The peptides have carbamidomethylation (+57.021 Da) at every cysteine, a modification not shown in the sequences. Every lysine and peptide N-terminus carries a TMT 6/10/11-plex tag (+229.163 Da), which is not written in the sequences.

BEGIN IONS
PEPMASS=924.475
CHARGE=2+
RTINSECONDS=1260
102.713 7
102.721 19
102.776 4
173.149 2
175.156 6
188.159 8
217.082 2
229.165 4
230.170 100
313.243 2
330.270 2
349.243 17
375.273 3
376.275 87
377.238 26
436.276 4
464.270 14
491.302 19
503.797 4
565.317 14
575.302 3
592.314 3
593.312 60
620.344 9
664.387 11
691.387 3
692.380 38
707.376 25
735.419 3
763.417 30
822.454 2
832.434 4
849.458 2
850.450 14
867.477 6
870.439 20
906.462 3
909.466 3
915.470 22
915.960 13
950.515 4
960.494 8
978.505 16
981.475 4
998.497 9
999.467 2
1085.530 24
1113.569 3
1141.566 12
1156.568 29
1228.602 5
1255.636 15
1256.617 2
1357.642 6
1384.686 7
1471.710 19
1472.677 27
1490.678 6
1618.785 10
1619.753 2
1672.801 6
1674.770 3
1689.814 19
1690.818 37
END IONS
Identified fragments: 376.275 (y1 +K) | 491.302 (y2 +D) | 620.344 (y3 +E) | 707.376 (y4 +S) | 870.439 (y5 +Y) | 998.497 (y6 +Q) | 1085.530 (y7 +S) | 1156.568 (y8 +A) | 1255.636 (y9 +V) | 1384.686 (y10 +E) | 1471.710 (y11 +S) | 377.238 (b1 +F) | 464.270 (b2 +S) | 593.312 (b3 +E) | 692.380 (b4 +V) | 763.417 (b5 +A) | 850.450 (b6 +S) | 978.505 (b7 +Q) | 1141.566 (b8 +Y) | 1228.602 (b9 +S) | 1357.642 (b10 +E) | 1472.677 (b11 +D) | 981.475 (y6-NH3) | 575.302 (b3-H2O) | 832.434 (b6-H2O) | 960.494 (b7-H2O) | 349.243 (a1) | 436.276 (a2) | 565.317 (a3) | 664.387 (a4) | 735.419 (a5) | 822.454 (a6) | 950.515 (a7) | 1113.569 (a8) | 915.470 (precursor-H2O^2+) | 915.960 (precursor-NH3^2+) | 217.082 (int(SE)) | 230.170 (tag ion)
Call: FSEVASQYSEDK [0.99]
Molecular formula: C76[13C]8H128N16[15N]2O28 | Calculated monoisotopic mass: 1846.9355 Da | Explained intensity: 81% | Bond coverage: 11 of 11 | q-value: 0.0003 | Source protein: Peptidyl-prolyl cis-trans isomerase (PIN4, F1NCD7) | Position in protein: 58-69 | Taxon: Gallus gallus | Neutral mass: 1846.935 Da | Stretches of unproven order: none

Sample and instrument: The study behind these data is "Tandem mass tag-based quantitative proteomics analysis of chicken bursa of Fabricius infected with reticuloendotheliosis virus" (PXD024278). The sample material stems from Gallus gallus. Sample conditions: strain: specific-pathogen-free chicken; material: bursa of Fabricius; fraction: 5. enzyme=trypsin. Measured on Q Exactive Plus (HCD).